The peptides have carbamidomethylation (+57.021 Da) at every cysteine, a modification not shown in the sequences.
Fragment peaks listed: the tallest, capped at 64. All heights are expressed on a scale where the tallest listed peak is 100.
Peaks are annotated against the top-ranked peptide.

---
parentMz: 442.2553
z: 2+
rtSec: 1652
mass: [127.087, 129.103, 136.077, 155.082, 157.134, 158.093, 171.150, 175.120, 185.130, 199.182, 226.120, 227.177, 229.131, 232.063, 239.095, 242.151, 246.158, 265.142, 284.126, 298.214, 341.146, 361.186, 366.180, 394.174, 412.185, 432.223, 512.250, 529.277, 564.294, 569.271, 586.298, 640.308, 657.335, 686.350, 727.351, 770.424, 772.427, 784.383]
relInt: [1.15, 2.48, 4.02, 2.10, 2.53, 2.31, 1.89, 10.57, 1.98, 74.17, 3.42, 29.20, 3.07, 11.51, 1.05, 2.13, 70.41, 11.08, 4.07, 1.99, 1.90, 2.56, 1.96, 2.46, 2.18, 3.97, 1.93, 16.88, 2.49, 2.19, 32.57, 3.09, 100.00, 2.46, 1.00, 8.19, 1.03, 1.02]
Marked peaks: 175.12 is y1 +R | 246.16 is y2 +A | 361.19 is y3 +D | 432.22 is y4 +A | 529.28 is y5 +P | 265.14 is y5++ | 586.30 is y6 +G | 657.34 is y7 +A | 770.42 is y8 +L | 227.18 is b2 +LL | 298.21 is b3 +A | 158.09 is y1-NH3 | 229.13 is y2-NH3 | 512.25 is y5-NH3 | 569.27 is y6-NH3 | 640.31 is y7-NH3 | 199.18 is a2 | 127.09 is internal GP-CO | 155.08 is internal GP | 157.13 is internal LA-CO | 185.13 is internal LA | 226.12 is internal AGP | 242.15 is internal LAG | 284.13 is internal PAD | 341.15 is internal GPAD
Interpretation: LLAGPADAR
How sure: firm
Modified residues: none | Formula: C38H66N12O12 | Theoretical neutral mass: 882.4923 Da | Precursor error: +4.2 ppm | Bond coverage: 8 of 8 | Observed mass: 882.496 Da

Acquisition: The biological source of the sample is Homo sapiens. Fragmentation = HCD.